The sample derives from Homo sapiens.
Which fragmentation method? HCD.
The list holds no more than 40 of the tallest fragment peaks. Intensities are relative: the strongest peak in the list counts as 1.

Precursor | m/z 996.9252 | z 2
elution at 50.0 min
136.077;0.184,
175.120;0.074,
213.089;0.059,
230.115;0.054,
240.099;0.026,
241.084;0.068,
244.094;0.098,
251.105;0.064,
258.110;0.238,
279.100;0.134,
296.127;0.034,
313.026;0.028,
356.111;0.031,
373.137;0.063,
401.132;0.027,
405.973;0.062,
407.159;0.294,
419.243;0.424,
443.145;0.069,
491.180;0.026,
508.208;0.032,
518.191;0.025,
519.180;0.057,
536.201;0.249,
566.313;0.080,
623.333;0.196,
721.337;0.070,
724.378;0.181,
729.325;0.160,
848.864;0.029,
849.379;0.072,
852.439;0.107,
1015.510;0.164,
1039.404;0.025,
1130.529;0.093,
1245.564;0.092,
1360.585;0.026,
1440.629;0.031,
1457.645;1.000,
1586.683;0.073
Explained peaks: y1 = 175.120; y3 = 419.243; y4 = 566.313; y5 = 623.333; y6 = 724.378; y7 = 852.439; y8 = 1015.510; y9 = 1130.529; y10 = 1245.564; y11 = 1360.585; y12 = 1457.645; y12++ = 729.325; y13 = 1586.683; b2 = 279.100; b3 = 407.159; b4 = 536.201; y12-NH3 = 1440.629; y14-H2O++ = 848.864; b4-H2O = 518.191; b4-NH3 = 519.180; a2 = 251.105; a4 = 508.208; PD internal = 213.089; QT internal = 230.115; QE-H2O internal = 240.099; DQ internal = 244.094; QE internal = 258.110; DQE internal = 373.137; PDDD internal = 443.145; immonium Y = 136.077
Best match: YDQEPDDDYQTGFPFR - very high, 99%
Elemental formula: C89H117N21O32; Bonds covered: 13 of 15; Source protein: Osteomodulin (OMD, Q99983); Residues: 31-46; Observed mass: 1991.836 Da; Order not fixed by the main ion series: Y1-D2, P14-F15